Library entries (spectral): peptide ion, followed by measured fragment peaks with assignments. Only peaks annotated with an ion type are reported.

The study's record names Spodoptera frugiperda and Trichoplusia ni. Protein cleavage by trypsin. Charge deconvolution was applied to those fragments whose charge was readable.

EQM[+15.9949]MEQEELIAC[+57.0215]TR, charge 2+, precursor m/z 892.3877
<peaks>
1462.662 ... 0.10 [y12-CH4SO]
1379.632 ... 0.25 [y11]
1248.591 ... 0.30 [y10]
1230.570 ... 0.06 [y10-H2O]
1213.549 ... 0.05 [b10-CH4SO]
1119.546 ... 0.45 [y9]
1102.522 ... 0.15 [y9-NH3]
1101.538 ... 0.06 [y9-H2O]
991.488 ... 0.36 [y8]
973.471 ... 0.04 [y8-H2O]
904.315 ... 0.06 [b7-H2O]
862.445 ... 0.28 [y7]
733.403 ... 0.27 [y6]
647.216 ... 0.07 [b5-H2O]
620.319 ... 0.29 [y5]
536.189 ... 0.03 [b4]
518.171 ... 0.11 [b4-H2O]
507.235 ... 0.70 [y4]
436.198 ... 0.25 [y3]
419.168 ... 0.04 [y3-NH3]
408.125 ... 0.11 [int(M[+15.9949]ME)]
405.144 ... 0.09 [b3]
387.133 ... 1.00 [b3-H2O]
279.083 ... 0.09 [int(M[+15.9949]M)]
276.167 ... 0.11 [y2]
261.090 ... 0.06 [int(ME)]
258.109 ... 0.23 [b2]
241.080 ... 0.06 [b2-NH3]
240.098 ... 0.25 [b2-H2O]
175.119 ... 0.24 [y1]
</peaks>
Match confidence: very strong, 99%

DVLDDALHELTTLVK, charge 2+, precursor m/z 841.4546
<peaks>
1467.811 ... 0.09 [y13]
1354.712 ... 0.16 [y12]
1305.637 ... 0.15 [b12-H2O]
1121.548 ... 0.23 [b10]
1053.625 ... 0.12 [y9]
1008.469 ... 0.29 [b9]
940.546 ... 0.58 [y8]
803.488 ... 0.23 [y7]
674.442 ... 0.10 [y6]
629.279 ... 0.12 [b6]
460.311 ... 0.09 [y4]
344.144 ... 0.22 [int(LDD)]
328.186 ... 0.15 [b3]
302.098 ... 0.08 [int(DDA)]
267.108 ... 0.11 [int(HE)]
246.180 ... 0.34 [y2]
229.117 ... 0.15 [int(LD)]
215.139 ... 0.11 [int(LT)]
215.102 ... 0.71 [b2]
213.158 ... 0.07 [int(VL)]
201.124 ... 0.18 [int(LD-CO)]
187.108 ... 1.00 [a2]
185.164 ... 0.09 [int(VL-CO)]
147.113 ... 0.91 [y1]
130.086 ... 0.60 [y1-NH3]
129.102 ... 0.65 [y1-H2O]
110.071 ... 0.25 [imm. H]
</peaks>
Match confidence: very strong, 99%